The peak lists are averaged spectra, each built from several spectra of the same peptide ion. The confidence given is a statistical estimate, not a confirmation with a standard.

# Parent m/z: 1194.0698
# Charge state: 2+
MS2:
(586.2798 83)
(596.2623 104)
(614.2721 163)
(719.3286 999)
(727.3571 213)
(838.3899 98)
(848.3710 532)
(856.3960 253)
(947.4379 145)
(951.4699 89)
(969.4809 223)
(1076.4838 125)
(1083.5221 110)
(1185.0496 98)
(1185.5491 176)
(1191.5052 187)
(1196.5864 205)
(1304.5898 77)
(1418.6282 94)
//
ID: IYSSYLELNLDEVEPSM(+15.99)SGPK - 0.99
PTMs: oxidation on M17 | Formula: C105H163N23O38S | Calculated monoisotopic mass: 2386.1250 Da | Order taken from the database: I1-Y5, P15-K21
Fragment matches:
- 719.3286: y7
- 848.3710: y8
- 947.4379: y9
- 1076.4838: y10
- 1191.5052: y11
- 1304.5898: y12
- 1418.6282: y13
- 614.2721: b5
- 727.3571: b6
- 856.3960: b7
- 969.4809: b8
- 1083.5221: b9
- 838.3899: b7-H2O
- 951.4699: b8-H2O
- 586.2798: a5
- 1185.0496: p-H2O++
- 1185.5491: p-NH3++

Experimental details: Sample from Zea mays. MS/MS fragmentation: CID.